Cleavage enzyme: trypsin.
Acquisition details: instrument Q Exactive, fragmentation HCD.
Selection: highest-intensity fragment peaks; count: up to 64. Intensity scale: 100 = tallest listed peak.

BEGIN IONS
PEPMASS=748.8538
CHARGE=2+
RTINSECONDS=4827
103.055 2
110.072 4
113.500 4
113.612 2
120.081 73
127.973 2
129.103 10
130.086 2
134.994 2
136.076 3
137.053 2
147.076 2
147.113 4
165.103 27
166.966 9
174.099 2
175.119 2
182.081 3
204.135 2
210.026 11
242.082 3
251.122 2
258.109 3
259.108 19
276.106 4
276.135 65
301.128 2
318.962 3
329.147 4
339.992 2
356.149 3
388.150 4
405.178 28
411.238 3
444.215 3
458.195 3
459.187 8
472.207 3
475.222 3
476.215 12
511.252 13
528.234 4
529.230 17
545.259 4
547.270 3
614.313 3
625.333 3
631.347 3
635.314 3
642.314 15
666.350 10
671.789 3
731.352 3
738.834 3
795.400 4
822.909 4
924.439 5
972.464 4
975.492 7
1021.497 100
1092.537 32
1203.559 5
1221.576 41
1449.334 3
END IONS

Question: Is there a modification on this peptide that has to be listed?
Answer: Negative.

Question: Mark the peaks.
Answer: y1 182.08, y7 795.40, y8 924.44, y9 1021.50, y9++ 511.25, y10 1092.54, y11 1221.58, b2 276.14, b3 405.18, b4 476.22, y11-H2O 1203.56, b2-NH3 259.11, b3-NH3 388.15, b4-NH3 459.19, internal-QE 258.11, internal-QEA 329.15, internal-PEE 356.15, imm F 120.08, imm Y 136.08

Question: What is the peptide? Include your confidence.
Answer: FQEAPEEGRASIY - confident, 99%

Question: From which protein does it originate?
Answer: Flavin-containing monooxygenase 5 (Fmo5, P97872), residues 44 to 56.